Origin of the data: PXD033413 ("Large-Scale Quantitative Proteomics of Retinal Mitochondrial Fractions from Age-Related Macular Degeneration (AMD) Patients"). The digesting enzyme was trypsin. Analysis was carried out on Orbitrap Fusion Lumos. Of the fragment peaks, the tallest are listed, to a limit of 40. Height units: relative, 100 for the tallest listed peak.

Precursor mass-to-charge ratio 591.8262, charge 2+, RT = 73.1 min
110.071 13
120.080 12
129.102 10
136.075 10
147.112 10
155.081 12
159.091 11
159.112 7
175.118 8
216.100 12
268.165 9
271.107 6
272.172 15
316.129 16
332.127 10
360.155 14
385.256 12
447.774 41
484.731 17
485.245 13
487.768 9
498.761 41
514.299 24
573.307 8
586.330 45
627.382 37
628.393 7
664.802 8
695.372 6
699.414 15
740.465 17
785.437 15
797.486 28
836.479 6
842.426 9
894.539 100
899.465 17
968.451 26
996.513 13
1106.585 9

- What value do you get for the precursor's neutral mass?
  Subtract 1.00728 from the m/z and multiply the result by 2: 1181.638 Da.

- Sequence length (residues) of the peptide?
  11 residues in total.

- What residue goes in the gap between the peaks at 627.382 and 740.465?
  The spacing comes out at 113.083. That corresponds to leucine or isoleucine (L/I), residue mass 113.084.

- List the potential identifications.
  SSNPGLLELPR (firm)

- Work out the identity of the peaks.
  155.081 (internal-PG); 175.118 (y1); 268.165 (internal-PGL); 271.107 (b3-H2O); 272.172 (y2); 385.256 (y3); 447.774 (y8++); 514.299 (y4); 627.382 (y5); 740.465 (y6); 797.486 (y7); 894.539 (y8)

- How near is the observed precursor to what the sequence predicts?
  Calc. m/z 591.8275, error -2.2 ppm.